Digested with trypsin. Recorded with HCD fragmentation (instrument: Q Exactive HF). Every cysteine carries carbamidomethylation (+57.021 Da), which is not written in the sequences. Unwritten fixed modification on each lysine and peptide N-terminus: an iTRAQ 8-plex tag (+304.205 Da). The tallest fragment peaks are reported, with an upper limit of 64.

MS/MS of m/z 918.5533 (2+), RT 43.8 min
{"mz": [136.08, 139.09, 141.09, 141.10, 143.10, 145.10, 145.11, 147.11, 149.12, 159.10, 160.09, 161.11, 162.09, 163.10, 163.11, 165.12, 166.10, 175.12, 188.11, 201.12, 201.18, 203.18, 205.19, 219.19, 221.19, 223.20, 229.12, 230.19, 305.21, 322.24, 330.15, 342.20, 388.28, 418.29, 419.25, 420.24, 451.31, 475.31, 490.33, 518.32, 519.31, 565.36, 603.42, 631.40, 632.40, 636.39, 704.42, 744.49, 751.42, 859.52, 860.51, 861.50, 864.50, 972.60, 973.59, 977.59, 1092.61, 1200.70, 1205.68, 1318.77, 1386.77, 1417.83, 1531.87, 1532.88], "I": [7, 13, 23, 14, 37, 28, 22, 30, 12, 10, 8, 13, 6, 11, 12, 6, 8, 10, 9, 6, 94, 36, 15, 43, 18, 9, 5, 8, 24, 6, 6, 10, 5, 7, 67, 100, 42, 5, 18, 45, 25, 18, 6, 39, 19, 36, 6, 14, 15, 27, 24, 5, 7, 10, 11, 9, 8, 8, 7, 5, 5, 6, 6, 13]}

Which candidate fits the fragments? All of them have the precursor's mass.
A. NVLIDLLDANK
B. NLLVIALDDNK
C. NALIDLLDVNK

Best fit: A

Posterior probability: 99%
Assignments:
- y1, 451.31
- y2, 565.36
- y3, 636.39
- y4, 751.42
- y5, 864.50
- y6, 977.59
- y7, 1092.61
- y8, 1205.68
- y9, 1318.77
- y10, 1417.83
- b1, 419.25
- b2, 518.32
- b3, 631.40
- b4, 744.49
- b5, 859.52
- b6, 972.60
- b8, 1200.70
- a2, 490.33
- a3, 603.42
- int. LID, 342.20
- tag ion, 305.21